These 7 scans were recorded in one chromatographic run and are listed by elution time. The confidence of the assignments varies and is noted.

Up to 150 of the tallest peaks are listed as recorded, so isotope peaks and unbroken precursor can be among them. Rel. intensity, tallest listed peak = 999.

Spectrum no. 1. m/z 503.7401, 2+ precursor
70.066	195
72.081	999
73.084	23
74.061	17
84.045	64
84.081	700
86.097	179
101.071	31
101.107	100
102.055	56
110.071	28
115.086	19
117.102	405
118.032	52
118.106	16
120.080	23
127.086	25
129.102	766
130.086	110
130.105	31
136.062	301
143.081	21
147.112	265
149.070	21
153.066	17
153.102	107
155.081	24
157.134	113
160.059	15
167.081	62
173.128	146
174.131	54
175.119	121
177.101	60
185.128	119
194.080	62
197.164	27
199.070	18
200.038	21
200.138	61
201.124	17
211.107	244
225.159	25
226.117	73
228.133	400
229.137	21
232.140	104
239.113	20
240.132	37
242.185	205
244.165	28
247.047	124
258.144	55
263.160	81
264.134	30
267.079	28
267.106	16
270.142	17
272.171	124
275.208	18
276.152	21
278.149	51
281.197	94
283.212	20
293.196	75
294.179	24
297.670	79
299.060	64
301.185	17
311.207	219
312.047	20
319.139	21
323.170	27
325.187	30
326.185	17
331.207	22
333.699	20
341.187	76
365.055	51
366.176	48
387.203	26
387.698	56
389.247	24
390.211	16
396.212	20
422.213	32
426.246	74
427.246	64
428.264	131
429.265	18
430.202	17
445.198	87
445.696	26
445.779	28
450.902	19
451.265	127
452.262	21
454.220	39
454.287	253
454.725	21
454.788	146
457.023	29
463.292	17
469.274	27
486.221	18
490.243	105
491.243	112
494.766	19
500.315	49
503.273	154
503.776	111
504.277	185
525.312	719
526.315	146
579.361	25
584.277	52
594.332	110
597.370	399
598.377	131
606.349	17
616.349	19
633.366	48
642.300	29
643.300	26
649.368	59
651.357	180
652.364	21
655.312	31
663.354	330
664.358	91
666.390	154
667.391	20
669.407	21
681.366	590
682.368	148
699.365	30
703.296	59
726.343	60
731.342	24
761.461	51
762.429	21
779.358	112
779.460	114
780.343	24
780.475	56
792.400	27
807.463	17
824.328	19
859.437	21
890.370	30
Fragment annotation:
175.119 → y1 +R
232.140 → y2 +G
331.207 → y3 +V
428.264 → y4 +P
525.312 → y5 +P
263.160 → y5^2
228.133 → b2 +VQ
594.332 → y6-H3PO4
297.670 → y6-H3PO4^2
681.366 → y7-H3PO4
341.187 → y7-H3PO4^2
890.370 → y8-NH3
445.198 → y8-H2O^2
211.107 → b2-NH3
200.138 → a2
294.179 → int. PPV
70.066 → immonium P
72.081 → immonium V
84.045 → immonium Q-NH3
101.071 → immonium Q
73.084 → immonium V M+1
229.137 → b2 M+1
429.265 → y4 M+1
445.696 → y8-H2O^2 M+1
526.315 → y5 M+1
682.368 → y7-H3PO4 M+1
Top candidate: VQSS(ph)PPVGR
How sure: fairly confident

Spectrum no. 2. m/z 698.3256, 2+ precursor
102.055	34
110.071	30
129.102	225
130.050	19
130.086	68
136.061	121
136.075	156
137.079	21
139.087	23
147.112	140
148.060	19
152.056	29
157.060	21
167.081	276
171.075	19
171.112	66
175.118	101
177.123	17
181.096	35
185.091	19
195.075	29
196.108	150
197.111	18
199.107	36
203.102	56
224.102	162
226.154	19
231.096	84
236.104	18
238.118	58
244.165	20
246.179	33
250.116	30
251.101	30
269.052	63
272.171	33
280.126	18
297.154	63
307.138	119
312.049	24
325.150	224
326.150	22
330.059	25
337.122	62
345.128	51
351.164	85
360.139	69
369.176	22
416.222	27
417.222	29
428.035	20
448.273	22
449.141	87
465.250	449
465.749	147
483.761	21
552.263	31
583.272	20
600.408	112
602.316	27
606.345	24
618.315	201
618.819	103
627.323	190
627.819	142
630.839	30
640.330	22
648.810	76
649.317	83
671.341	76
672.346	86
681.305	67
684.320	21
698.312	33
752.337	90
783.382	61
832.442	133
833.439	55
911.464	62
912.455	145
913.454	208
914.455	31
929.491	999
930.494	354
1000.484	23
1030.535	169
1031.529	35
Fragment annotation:
147.112 → y1 +K
246.179 → y2 +V
448.273 → y4 +TT
606.345 → y6 +SA
832.442 → y8 +PE
929.491 → y9 +P
465.250 → y9^2
1030.535 → y10 +T
269.052 → b2 +TS(ph)
129.102 → y1-H2O
130.086 → y1-NH3
171.075 → b2-H3PO4
369.176 → b4-H3PO4
449.141 → b4-H2O
583.272 → int. PPESAT
102.055 → immonium E
465.749 → y9^2 M+1
833.439 → y8 M+1
930.494 → y9 M+1
Top candidate: TS(ph)PTPPESATTVK
How sure: fairly confident
Next best: T(ph)SPTPPESATTVK [doubtful]
The peaks do not settle the modification site.

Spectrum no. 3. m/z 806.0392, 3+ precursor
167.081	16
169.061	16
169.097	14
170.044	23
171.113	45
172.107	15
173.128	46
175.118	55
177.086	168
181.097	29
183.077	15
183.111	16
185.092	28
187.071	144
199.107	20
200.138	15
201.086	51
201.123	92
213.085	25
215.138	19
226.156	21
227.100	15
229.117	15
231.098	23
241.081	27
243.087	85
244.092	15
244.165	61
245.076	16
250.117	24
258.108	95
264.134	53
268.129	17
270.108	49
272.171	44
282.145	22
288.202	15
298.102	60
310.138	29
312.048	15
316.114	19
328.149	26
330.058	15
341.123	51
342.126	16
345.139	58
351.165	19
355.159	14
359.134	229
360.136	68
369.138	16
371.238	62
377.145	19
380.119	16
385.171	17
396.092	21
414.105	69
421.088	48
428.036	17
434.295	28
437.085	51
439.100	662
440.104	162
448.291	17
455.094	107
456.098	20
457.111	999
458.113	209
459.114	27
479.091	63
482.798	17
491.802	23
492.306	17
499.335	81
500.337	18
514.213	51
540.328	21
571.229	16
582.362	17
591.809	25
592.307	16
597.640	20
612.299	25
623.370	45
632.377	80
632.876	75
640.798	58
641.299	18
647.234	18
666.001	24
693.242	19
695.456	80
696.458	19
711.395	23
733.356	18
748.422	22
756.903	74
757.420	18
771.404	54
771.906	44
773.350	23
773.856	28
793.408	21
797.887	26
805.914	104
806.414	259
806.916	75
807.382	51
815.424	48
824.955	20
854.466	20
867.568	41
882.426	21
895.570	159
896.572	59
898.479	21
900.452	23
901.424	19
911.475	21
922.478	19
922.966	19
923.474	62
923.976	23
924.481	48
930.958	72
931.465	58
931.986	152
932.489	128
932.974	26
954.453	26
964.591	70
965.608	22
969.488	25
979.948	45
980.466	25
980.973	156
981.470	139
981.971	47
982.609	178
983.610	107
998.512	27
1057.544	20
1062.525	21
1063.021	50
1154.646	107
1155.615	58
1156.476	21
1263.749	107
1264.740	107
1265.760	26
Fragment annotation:
177.086 → y2 +AS
215.138 → b2 +IT
371.238 → b3 +R
499.335 → b4 +K
695.456 → b6 +PV
895.570 → b8 +TV
448.291 → b8^2
982.609 → b9 +S
491.802 → b9^2
540.328 → b10^2 +P
345.139 → y4-H2O
964.591 → b9-H2O
482.798 → b9-H2O^2
1263.749 → b12-H3PO4
632.377 → b12-H3PO4^2
771.404 → b14-H2O^2
954.453 → b17-NH3^2
492.306 → b9^2 M+1
500.337 → b4 M+1
632.876 → b12-H3PO4^2 M+1
696.458 → b6 M+1
771.906 → b14-H2O^2 M+1
896.572 → b8 M+1
983.610 → b9 M+1
Top candidate: ITRKPVTVSPTT(ph)PTS(ph)PTEGEAS
How sure: doubtful
Next best: ITRKPVTVSPTT(ph)PT(ph)SPTEGEAS [doubtful]; ITRKPVTVSPT(ph)TPTS(ph)PTEGEAS [doubtful]; ITRKPVTVSPT(ph)TPT(ph)SPTEGEAS [doubtful]
The peaks do not settle the modification site.

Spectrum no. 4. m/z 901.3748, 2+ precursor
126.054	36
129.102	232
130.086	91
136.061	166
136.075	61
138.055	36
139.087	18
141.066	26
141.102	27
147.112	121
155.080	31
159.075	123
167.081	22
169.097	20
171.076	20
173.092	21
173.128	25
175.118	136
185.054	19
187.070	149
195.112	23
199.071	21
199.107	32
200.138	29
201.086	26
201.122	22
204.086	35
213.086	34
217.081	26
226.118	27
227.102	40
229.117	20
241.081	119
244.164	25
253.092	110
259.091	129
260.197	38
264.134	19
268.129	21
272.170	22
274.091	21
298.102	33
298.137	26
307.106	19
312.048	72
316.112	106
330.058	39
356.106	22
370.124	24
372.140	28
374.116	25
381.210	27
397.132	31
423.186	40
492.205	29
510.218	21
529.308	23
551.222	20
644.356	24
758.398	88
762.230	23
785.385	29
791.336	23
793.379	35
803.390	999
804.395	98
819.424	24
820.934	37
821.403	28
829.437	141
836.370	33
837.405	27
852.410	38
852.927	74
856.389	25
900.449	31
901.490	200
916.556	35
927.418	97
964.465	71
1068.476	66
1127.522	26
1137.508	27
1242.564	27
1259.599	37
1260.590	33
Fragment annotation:
147.112 → y1 +K
260.197 → y2 +L
856.389 → y7
927.418 → y8 +A
1127.522 → y10 +SL
1242.564 → y11 +D
187.070 → b2 +DA
316.112 → b3 +E
762.230 → b7
129.102 → y1-H2O
130.086 → y1-NH3
644.356 → y6-H3PO4
758.398 → y7-H3PO4
829.437 → y8-H3PO4
1259.599 → y12-H3PO4
298.102 → b3-H2O
159.075 → a2
356.106 → int. EED-H2O
374.116 → int. EED
Top candidate: DAEEDDSLANSS(ph)DLLK
How sure: tentative
Next best: DAEEDDSLANS(ph)SDLLK [tentative]
The peaks do not settle the modification site.

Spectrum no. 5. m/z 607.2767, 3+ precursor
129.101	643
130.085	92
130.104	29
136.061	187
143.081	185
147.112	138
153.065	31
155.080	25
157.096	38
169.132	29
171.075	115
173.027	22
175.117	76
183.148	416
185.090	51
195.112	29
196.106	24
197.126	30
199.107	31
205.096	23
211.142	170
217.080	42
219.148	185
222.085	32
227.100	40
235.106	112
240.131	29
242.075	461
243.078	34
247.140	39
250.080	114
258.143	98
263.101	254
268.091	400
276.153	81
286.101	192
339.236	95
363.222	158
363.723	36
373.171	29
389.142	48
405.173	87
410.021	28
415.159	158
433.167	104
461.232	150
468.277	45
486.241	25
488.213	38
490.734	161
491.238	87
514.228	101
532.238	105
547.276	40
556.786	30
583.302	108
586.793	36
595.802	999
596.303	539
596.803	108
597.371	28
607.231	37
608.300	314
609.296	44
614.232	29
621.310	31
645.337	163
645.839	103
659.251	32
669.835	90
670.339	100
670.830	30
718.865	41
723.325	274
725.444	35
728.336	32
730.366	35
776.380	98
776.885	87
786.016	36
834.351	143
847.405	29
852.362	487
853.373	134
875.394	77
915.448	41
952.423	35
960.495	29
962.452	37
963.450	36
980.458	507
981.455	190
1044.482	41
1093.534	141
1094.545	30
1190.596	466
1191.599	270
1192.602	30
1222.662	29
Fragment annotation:
147.112 → y1 +K
276.153 → y2 +E
461.232 → y4 +GQ
723.325 → y6 +DF
852.362 → y7 +E
980.458 → y8 +K
490.734 → y8^2
1093.534 → y9 +I
547.276 → y9^2
1190.596 → y10 +P
595.802 → y10^2
645.337 → y11^2 +V
718.865 → y12^2 +F
776.380 → y13^2 +D
129.101 → y1-H2O
130.085 → y1-NH3
258.143 → y2-H2O
834.351 → y7-H2O
962.452 → y8-H2O
586.793 → y10-H2O^2
171.075 → b2-H3PO4
286.101 → b3-H3PO4
433.167 → b4-H3PO4
532.238 → b5-H3PO4
169.132 → int. VP-CO
183.148 → int. PI-CO
197.126 → int. VP
205.096 → int. FG
211.142 → int. PI
217.080 → int. TD
219.148 → int. FV-CO
235.106 → int. DF-CO
247.140 → int. FV
263.101 → int. DF
339.236 → int. PIK
373.171 → int. KED
468.277 → int. PIKE
583.302 → int. PIKED
730.366 → int. PIKEDF
130.104 → y1-H2O M+1
491.238 → y8^2 M+1
596.303 → y10^2 M+1
596.803 → y10^2 M+2
645.839 → y11^2 M+1
776.885 → y13^2 M+1
853.373 → y7 M+1
963.450 → y8-H2O M+1
981.455 → y8 M+1
1094.545 → y9 M+1
1191.599 → y10 M+1
1192.602 → y10 M+2
Top candidate: S(ph)TDFVPIKEDFGQEK
How sure: tentative
Next best: ST(ph)DFVPIKEDFGQEK [tentative]
The peaks do not settle the modification site.

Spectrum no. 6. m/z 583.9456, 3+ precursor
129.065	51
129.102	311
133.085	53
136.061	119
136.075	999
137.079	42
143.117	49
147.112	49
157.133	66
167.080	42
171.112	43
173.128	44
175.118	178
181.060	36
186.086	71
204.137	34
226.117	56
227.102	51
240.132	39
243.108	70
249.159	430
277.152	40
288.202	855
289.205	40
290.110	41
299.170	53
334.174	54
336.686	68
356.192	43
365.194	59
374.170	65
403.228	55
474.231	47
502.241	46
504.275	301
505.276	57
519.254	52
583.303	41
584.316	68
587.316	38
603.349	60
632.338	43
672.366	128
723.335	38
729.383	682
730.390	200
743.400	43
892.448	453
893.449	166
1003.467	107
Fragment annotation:
175.118 → y1 +R
288.202 → y2 +L
403.228 → y3 +D
504.275 → y4 +T
603.349 → y5 +V
277.152 → b2 +YL
334.174 → b3 +G
519.254 → b5 +QG
632.338 → b6 +L
672.366 → y6-H3PO4
336.686 → y6-H3PO4^2
729.383 → y7-H3PO4
365.194 → y7-H3PO4^2
892.448 → y8-H3PO4
249.159 → a2
143.117 → int. LG-CO
171.112 → int. LG
186.086 → int. GQ
243.108 → int. GQG
299.170 → int. LGQ
356.192 → int. LGQG
136.075 → immonium Y
137.079 → immonium Y M+1
289.205 → y2 M+1
505.276 → y4 M+1
730.390 → y7-H3PO4 M+1
893.449 → y8-H3PO4 M+1
Top candidate: YLGQGLQYGS(ph)VTDLR
How sure: confident

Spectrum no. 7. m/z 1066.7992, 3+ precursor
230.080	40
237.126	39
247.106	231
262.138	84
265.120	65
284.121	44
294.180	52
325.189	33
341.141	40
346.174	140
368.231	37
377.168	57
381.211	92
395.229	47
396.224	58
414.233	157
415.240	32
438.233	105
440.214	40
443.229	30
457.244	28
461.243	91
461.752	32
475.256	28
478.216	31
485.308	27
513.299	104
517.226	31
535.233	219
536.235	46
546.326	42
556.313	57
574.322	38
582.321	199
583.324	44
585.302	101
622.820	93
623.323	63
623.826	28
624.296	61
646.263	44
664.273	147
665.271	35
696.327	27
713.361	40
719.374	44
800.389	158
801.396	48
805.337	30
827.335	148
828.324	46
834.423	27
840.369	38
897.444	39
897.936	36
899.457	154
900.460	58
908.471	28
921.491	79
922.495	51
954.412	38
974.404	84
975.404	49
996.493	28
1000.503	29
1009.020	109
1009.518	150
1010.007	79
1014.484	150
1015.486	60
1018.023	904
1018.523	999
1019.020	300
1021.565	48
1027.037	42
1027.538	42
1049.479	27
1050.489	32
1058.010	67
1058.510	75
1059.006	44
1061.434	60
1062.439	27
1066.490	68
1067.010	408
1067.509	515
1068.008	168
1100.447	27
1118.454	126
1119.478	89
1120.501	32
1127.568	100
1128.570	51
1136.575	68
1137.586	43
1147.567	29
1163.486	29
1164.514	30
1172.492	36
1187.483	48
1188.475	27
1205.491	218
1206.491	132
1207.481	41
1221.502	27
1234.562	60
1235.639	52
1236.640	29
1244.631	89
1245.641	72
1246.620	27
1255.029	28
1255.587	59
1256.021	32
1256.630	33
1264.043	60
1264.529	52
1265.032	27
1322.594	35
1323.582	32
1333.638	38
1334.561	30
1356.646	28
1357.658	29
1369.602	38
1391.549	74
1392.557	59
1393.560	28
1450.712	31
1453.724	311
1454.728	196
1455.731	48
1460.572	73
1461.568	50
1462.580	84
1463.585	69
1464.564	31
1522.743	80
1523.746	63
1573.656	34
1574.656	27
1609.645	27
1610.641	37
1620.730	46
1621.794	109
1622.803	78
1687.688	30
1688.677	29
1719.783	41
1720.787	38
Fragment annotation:
262.138 → y2 +DK
377.168 → y3 +D
478.216 → y4 +T
535.233 → y5 +G
664.273 → y6 +E
827.335 → y7 +Y
974.404 → y8 +F
1061.434 → y9 +S
1118.454 → y10 +G
1205.491 → y11 +S
1391.549 → y13 +GE
265.120 → b2 +YT
461.243 → b4 +VP
574.322 → b5 +L
517.226 → y5-H2O
646.263 → y6-H2O
1100.447 → y10-H2O
1187.483 → y11-H2O
1460.572 → y14-H3PO4
1573.656 → y15-H3PO4
1687.688 → y16-H3PO4
1264.043 → y24-H3PO4^2
247.106 → b2-H2O
346.174 → b3-H2O
443.229 → b4-H2O
556.313 → b5-H2O
237.126 → a2
546.326 → a5
381.211 → int. PSPV
395.229 → int. PLPS
440.214 → int. PVQD
624.296 → int. PSPVQD
536.235 → y5 M+1
665.271 → y6 M+1
975.404 → y8 M+1
1062.439 → y9 M+1
1206.491 → y11 M+1
1392.557 → y13 M+1
1393.560 → y13 M+2
1461.568 → y14-H3PO4 M+1
1462.580 → y14-H3PO4 M+2
1463.585 → y14-H3PO4 M+3
1574.656 → y15-H3PO4 M+1
1688.677 → y16-H3PO4 M+1
Top candidate: YTVPLPSPVQDSENLS(ph)GESGSFYEGTDDK
How sure: leaning
Next best: YTVPLPS(ph)PVQDSENLSGESGSFYEGTDDK [doubtful]
The peaks do not settle the modification site.

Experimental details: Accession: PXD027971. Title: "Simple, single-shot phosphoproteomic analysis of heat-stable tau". Species listed for the study: Macaca mulatta and Rattus norvegicus. Sample details: material: dorsolateral prefrontal cortex; time: 25.3 years of age; age group: aged; extract: heat-stable fraction, TiO2 phosphopeptide enrichment. Protein cleavage by trypsin. The spectra were recorded on Q Exactive.